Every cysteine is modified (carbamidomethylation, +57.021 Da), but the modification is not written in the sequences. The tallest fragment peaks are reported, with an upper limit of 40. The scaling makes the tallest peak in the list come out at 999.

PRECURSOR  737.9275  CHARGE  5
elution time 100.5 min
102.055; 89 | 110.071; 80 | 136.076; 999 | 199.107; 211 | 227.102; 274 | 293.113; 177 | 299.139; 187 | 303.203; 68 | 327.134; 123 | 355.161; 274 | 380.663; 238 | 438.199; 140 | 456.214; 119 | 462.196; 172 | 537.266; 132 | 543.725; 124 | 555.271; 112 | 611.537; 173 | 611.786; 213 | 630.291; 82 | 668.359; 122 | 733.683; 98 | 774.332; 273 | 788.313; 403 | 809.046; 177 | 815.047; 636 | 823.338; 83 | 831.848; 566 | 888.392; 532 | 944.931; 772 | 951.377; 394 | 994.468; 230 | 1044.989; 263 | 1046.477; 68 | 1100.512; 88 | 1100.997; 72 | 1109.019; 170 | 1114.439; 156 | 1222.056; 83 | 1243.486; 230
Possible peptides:
1. GCYHNGVYYEPEQTVLIDNCRQQCTCHVGK, 90%
PTMs: only the fixed ones; Monoisotopic mass: 3684.5966 Da; Share of listed intensity explained: 80%; Backbone bonds with an ion: 12 of 29; Observed mass: 3684.601 Da
Peaks accounted for:
303.203,y3
774.332,y12 2+
831.848,y13 2+
888.392,y14 2+
944.931,y15 2+
630.291,y15 3+
994.468,y16 2+
1044.989,y17 2+
1109.019,y18 2+
1222.056,y20 2+
815.047,y20 3+
788.313,b7
951.377,b8
1114.439,b9
1243.486,b10
823.338,y13-NH3 2+
1100.512,y18-NH3 2+
199.107,internal EP-CO
227.102,internal EP
293.113,internal YE
299.139,internal YY-CO
327.134,internal YY
355.161,internal PEQ
668.359,internal PEQTVL
102.055,imm E
110.071,imm H
136.076,imm Y

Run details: Origin (species): Homo sapiens. Conditions of this sample: material: colorectal tissue, microdissected cells (FFPE); clinical group: adenoma. Ion dissociation was performed by HCD.